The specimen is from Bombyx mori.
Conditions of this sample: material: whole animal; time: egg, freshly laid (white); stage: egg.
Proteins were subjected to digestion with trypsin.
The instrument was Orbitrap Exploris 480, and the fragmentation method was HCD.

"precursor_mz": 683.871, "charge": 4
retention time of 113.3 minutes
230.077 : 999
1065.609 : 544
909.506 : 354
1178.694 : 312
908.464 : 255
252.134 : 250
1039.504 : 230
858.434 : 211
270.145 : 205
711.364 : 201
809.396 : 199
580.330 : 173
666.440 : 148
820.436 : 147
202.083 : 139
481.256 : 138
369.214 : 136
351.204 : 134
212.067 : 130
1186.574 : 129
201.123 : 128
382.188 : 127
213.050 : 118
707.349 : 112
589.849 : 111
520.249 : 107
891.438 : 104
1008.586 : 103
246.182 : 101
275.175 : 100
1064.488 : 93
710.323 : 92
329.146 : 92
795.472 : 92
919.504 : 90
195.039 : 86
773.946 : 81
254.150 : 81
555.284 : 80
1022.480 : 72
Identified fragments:
int TV	201.123
a2+	202.083
b2-H2O+	212.067
b2-NH3+	213.050
b2+	230.077
y2+	246.182
int PAT-H2O	252.134
int PAT	270.145
b3+	329.146
int PATV	369.214
int PFH	382.188
int VPFH	481.256
y11++	589.849
y6+	666.440
b6+	710.323
int PFHVVM	711.364
y15++	773.946
y7+	795.472
b7+	809.396
b8-NH3+	891.438
b8+	908.464
y8+	909.506
y9+	1008.586
b9-NH3+	1022.480
b9+	1039.504
y10+	1065.609
y11+	1178.694
b10+	1186.574
Rank 1: DNVPFHVVMFPATVLGVNEGHLLVK
Posterior probability: 0.99
Lower-ranked matches: n/a
Molecular formula: C127H198N32O33S | Calculated monoisotopic mass: 2731.4520 Da | Cleavages seen: 14 of 24 | Order not fixed by the main ion series: D1-N2, P4-H6, P11-V14, G20-L23, V24-K25